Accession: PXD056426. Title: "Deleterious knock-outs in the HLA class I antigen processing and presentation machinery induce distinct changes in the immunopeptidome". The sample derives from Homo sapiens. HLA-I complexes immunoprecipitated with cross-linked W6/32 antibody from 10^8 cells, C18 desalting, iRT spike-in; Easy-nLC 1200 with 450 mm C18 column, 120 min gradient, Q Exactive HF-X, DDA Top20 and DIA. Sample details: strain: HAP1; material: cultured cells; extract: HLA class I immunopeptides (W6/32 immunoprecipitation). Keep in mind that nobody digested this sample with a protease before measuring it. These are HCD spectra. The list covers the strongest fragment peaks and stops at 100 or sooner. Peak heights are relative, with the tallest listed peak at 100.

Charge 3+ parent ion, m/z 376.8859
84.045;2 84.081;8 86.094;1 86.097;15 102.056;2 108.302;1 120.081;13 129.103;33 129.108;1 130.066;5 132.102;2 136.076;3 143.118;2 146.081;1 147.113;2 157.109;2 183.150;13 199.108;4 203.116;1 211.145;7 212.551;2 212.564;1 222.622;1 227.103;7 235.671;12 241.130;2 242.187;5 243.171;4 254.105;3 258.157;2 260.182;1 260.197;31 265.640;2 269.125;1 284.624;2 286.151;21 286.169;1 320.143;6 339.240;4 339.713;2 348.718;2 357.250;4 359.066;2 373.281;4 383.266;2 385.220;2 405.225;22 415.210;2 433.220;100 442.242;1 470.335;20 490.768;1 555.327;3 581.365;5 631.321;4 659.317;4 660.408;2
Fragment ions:
* 84.045 = immonium E-H2O
* 84.081 = immonium K-NH3
* 86.097 = immonium L/I
* 102.056 = immonium E
* 120.081 = immonium F
* 199.108 = int(PE-CO)
* 227.103 = int(PE)
* 235.671 = y4(2+)
* 242.187 = int(LK)
* 258.157 = a2
* 265.640 = b4(2+)
* 269.125 = b2-NH3
* 286.151 = b2
* 339.240 = y3-H2O
* 339.713 = y6-H2O(2+)
* 348.718 = y6(2+)
* 357.250 = y3
* 405.225 = a3
* 415.210 = b3-H2O
* 433.220 = b3
* 470.335 = y4
* 581.365 = y5-H2O
* 631.321 = a5
* 659.317 = b5
Candidate: REFPELLKP
Confidence: toss-up, 45%
Other candidates: REFEPLLKP, long shot, 25%; KEQSWIPKI, long shot, 15%